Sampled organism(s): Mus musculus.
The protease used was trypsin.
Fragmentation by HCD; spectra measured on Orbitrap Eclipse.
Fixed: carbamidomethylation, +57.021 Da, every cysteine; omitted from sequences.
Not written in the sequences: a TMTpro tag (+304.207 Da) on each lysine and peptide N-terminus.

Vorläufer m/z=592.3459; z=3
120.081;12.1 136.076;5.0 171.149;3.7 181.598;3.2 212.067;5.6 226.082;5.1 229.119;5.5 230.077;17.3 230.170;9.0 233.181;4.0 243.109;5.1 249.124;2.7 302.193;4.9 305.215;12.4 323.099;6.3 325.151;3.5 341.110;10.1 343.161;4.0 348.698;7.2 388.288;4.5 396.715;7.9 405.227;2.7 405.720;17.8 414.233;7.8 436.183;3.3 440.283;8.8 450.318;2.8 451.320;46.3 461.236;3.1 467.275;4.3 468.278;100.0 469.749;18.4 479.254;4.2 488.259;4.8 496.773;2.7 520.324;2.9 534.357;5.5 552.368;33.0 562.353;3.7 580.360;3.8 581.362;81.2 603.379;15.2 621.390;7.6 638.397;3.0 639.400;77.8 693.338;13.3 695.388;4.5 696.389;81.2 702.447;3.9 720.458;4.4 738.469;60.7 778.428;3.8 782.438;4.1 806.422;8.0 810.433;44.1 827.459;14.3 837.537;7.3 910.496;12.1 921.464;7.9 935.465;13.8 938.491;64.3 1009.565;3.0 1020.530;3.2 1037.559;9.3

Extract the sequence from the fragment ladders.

Given a precursor m/z of 592.3459 and a charge of 3+, the neutral mass equals 1774.016 Da.

Series: y; read from: C-terminus; start: water plus a proton (19.018):
y1 451.320: +432.302 = K(+304.21)
y2 552.368: +101.048 = T
y3 639.400: +87.032 = S
y4 738.469: +99.069 = V
y5 837.537: +99.068 = V
Step from the final y ion to the whole peptide (MH+): 937.49 = a stretch of undetermined residues

b series read N-terminus first; origin at a proton (1.007):
b1 468.278: +467.271 = Y with the terminal +304.21
b2 581.362: +113.084 = L/I
b3 696.389: +115.027 = D
b4 810.433: +114.044 = N
b5 938.491: +128.058 = Q
b6 1037.559: +99.068 = V

This spectrum was matched to YIDNQVVSTK, which has a computed mass of 1774.012 Da. Caveat: nothing in these steps tells L from I.

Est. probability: 99%
Fragment matches: y1 +K 451.320; y2 +T 552.368; y3 +S 639.400; y4 +V 738.469; y5 +V 837.537; b1 +Y 468.278; b2 +I 581.362; b3 +D 696.389; b4 +N 810.433; b5 +Q 938.491; b6 +V 1037.559; y2-H2O 534.357; y3-H2O 621.390; y4-H2O 720.458; b5-NH3 921.464; b6-NH3 1020.530; a1 440.283; a4 782.438; a5 910.496; a6 1009.565; int ID 229.119; int DN 230.077; int NQ 243.109; int IDN 343.161; int QVVS 414.233; imm Y 136.076; whole tag 305.215